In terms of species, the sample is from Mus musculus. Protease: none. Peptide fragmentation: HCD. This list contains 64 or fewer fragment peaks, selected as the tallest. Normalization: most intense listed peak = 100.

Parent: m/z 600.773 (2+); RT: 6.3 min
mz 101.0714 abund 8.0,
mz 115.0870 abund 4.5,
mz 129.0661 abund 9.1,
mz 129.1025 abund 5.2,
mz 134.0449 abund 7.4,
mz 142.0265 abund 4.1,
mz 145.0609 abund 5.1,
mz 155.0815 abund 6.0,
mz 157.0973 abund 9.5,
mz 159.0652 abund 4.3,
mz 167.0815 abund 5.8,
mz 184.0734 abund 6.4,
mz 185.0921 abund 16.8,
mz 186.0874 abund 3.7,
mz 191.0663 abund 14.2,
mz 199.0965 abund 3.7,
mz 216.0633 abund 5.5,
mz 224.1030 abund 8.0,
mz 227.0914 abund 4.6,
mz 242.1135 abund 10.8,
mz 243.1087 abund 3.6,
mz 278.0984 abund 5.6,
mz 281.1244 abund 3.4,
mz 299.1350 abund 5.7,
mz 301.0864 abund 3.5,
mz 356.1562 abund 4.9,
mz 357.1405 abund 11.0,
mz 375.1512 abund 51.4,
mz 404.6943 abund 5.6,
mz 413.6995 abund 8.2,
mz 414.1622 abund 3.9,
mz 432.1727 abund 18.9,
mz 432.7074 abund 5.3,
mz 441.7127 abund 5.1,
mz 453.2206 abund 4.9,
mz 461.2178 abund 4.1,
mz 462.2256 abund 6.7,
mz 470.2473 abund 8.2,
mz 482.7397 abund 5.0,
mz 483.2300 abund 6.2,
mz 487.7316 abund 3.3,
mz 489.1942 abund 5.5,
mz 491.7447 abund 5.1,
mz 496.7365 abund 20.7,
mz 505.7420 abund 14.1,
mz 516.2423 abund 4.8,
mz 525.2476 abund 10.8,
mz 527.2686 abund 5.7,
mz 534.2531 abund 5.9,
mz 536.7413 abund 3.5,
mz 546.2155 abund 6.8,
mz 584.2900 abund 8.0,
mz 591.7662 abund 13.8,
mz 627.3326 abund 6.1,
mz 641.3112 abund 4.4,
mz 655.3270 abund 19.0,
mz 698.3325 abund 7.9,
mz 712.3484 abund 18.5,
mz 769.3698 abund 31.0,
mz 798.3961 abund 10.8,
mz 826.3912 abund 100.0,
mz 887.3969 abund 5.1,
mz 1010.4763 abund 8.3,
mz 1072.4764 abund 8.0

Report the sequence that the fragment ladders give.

The precursor m/z of 600.773 at charge 2+ translates to a neutral mass of 1199.531 Da.

y-ion ladder, read starting at the C-terminus, from H2O plus a proton (19.018):
y1 134.0449: +115.0271 = D
y2 191.0663: +57.0214 = G
y3 278.0984: +87.0321 = S
y4 375.1512: +97.0528 = P
y5 432.1727: +57.0215 = G
y6 489.1942: +57.0215 = G
y7 546.2155: +57.0213 = G
y? 887.3969: +341.1814 = an unresolved gap
y? 1072.4764: +185.0795 = tentatively A + N, or G + Q, order unknown
Final y -> MH+: 128.06 = tentatively Q, or A + G, order unknown

The b series goes from the N-terminus, and its starting value is a proton (1.007):
b? 129.0661: +128.0588 = tentatively Q, or A + G, order unknown
b? 186.0874: +57.0213 = G
b? 243.1087: +57.0213 = G
b? 470.2473: +227.1386 = tentatively A + R, or L/I + N, or Q + V, order unknown
b? 527.2686: +57.0213 = G
b? 584.2900: +57.0214 = G
b? 655.3270: +71.0370 = A
b? 712.3484: +57.0214 = G
b? 769.3698: +57.0214 = G
b? 826.3912: +57.0214 = G
b? 1010.4763: +184.0851 = tentatively P + S, order unknown
The last b ion falls 172.05 short of MH+ minus water, which corresponds to tentatively D + G, order unknown

Joining the ladders at b 243.1087 and y 887.3969: 71.04 = A
Joining the ladders at b 470.2473 and y 887.3969: 156.10 = R

The steps fix {128.0588}GGARGGAGGGPSGD, where a mass stands for residues that they leave open.

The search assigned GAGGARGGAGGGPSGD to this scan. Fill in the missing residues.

Gap 128.0588 -> GA (128.059)
Calculated mass 1199.528 Da; observed 1199.531 Da.

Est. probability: 0.99
Assignments: 101.0714: a2+, 129.0661: b2+, 134.0449: y1+, 145.0609: int. SG, 155.0815: int. GP, 157.0973: int. PS-CO, 167.0815: int. PS-H2O, 185.0921: int. PS, 186.0874: b3+, 191.0663: y2+, 224.1030: int. GPS-H2O, 242.1135: int. GPS, 243.1087: b4+, 278.0984: y3+, 299.1350: int. GGPS, 357.1405: y4-H2O+, 375.1512: y4+, 404.6943: b12-H2O++, 413.6995: b12++, 414.1622: y5-H2O+, 432.1727: y5+, 453.2206: b6-NH3+, 462.2256: b13++, 470.2473: b6+, 489.1942: y6+, 496.7365: b14-H2O++, 505.7420: b14++, 525.2476: b15-H2O++, 527.2686: b7+, 534.2531: b15++, 536.7413: y14++, 546.2155: y7+, 584.2900: b8+, 591.7662: p-H2O++, 627.3326: a9+, 655.3270: b9+, 712.3484: b10+, 769.3698: b11+, 798.3961: a12+, 826.3912: b12+, 887.3969: y11+, 1010.4763: b14+, 1072.4764: y14+